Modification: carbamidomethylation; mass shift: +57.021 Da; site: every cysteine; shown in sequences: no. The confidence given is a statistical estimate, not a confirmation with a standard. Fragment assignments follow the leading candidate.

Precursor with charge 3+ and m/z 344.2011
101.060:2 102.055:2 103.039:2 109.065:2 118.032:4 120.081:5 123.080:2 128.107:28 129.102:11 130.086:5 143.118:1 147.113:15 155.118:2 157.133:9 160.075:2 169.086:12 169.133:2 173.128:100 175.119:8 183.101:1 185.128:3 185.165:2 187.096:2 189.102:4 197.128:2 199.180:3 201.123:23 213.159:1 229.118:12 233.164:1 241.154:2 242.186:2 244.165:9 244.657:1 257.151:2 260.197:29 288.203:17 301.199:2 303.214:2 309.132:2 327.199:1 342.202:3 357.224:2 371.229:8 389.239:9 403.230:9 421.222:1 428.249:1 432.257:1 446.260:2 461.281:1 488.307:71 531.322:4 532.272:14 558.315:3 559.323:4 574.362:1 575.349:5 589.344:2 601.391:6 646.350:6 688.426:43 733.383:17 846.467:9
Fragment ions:
mz,ion
102.06,Imm-E
157.13,a2
175.12,y1
185.13,b2
303.21,y2
432.26,y3
531.32,y4
646.35,y5
733.38,y6
846.47,y7
Top candidate: ALLSDVEKR
ID confidence: high, 90%
Other candidates: -
Modified residues: none
Elemental formula: C44H79N13O15
Calculated mass: 1029.5819 Da
Bond coverage: 7 of 8
Residues the ladder does not order: A1-L2

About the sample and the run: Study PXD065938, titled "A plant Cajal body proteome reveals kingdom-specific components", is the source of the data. Organism: Nicotiana benthamiana. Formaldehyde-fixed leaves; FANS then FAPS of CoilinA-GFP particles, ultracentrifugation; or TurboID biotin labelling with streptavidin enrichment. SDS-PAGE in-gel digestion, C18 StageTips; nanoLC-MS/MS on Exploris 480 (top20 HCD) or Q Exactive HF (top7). The sample: material: leaf nuclear fractions and isolated Cajal bodies; extract: fluorescence-activated sorted nuclei and particles, crosslink reversed; method: label-free, Orbitrap Exploris 480, top20 HCD; pooled peak list. Digestion was done with trypsin. These are deconvoluted peaks, so an ion of higher charge, the precursor included, can appear at its 1+ m/z.